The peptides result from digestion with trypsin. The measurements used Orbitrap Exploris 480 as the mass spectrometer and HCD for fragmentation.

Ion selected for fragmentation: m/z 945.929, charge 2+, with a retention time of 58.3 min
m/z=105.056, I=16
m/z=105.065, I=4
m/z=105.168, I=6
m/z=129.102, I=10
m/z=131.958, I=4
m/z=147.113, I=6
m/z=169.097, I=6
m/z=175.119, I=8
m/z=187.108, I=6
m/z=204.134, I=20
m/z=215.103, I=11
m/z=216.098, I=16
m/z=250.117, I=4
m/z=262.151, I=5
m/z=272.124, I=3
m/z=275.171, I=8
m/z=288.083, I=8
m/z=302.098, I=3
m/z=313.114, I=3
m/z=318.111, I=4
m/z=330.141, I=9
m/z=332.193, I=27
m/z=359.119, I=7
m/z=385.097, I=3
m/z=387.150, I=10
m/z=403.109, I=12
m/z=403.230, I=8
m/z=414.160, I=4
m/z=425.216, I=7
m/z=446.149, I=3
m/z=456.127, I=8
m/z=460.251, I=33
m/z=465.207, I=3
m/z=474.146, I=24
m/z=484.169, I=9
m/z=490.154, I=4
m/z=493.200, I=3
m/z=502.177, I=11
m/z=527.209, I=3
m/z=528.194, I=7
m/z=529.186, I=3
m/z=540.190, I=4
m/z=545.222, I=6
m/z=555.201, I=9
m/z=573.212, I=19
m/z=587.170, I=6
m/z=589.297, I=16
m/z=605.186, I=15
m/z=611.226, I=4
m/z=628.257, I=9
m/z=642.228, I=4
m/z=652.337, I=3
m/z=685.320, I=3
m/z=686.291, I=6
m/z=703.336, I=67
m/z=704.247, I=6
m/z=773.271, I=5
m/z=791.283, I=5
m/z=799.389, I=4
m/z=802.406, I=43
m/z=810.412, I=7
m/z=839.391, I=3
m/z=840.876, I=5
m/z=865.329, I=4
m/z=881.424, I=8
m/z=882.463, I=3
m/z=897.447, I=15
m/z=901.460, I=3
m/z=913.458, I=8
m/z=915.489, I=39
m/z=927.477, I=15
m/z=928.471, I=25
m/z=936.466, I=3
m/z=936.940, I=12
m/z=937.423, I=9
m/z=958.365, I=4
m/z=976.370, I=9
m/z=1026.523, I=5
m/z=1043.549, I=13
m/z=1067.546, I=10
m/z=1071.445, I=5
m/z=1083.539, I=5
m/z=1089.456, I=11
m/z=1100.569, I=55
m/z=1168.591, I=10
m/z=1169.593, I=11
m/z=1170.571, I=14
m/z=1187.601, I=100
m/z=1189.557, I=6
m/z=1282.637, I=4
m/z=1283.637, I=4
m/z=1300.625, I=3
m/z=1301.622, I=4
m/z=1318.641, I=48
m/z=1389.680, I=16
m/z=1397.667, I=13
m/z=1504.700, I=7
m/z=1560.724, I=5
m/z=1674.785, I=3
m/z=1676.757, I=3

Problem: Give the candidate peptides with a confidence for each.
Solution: VDGDDAMSGQLVNEGAGAGK
Certainty: 99%

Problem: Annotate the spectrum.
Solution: 129.10 -> y1-H2O; 147.11 -> y1; 187.11 -> a2; 204.13 -> y2; 215.10 -> b2; 272.12 -> b3; 275.17 -> y3; 288.08 -> internal-DGD; 302.10 -> internal-DDA; 318.11 -> internal-DAM; 332.19 -> y4; 359.12 -> internal-GDDA; 387.15 -> b4; 403.11 -> internal-DGDD; 403.23 -> y5; 460.25 -> y6; 484.17 -> b5-H2O; 502.18 -> b5; 545.22 -> a6; 555.20 -> b6-H2O; 573.21 -> b6; 589.30 -> y7; 685.32 -> y8-H2O; 703.34 -> y8; 773.27 -> b8-H2O; 791.28 -> b8; 802.41 -> y9; 915.49 -> y10; 937.42 -> precursor-NH3^2+; 958.37 -> b10-H2O; 976.37 -> b10; 1026.52 -> y11-NH3; 1043.55 -> y11; 1071.45 -> b11-H2O; 1083.54 -> y12-NH3; 1089.46 -> b11; 1100.57 -> y12; 1169.59 -> y13-H2O; 1170.57 -> y13-NH3; 1187.60 -> y13; 1300.63 -> y14-H2O; 1301.62 -> y14-NH3; 1318.64 -> y14; 1389.68 -> y15; 1504.70 -> y16; 1676.76 -> y18

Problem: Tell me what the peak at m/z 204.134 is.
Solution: m/z 204.134 represents y2, namely the last 2 residues (GK), charge 1+.

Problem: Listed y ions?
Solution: y1, y2, y3, y4, y5, y6, y7, y8, y9, y10, y11, y12, y13, y14, y15, y16 and y18.

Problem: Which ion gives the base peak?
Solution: The peak at m/z 1187.601 comes from y13, that is, the last 13 residues (SGQLVNEGAGAGK), charge 1+.

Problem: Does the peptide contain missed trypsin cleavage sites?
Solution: No.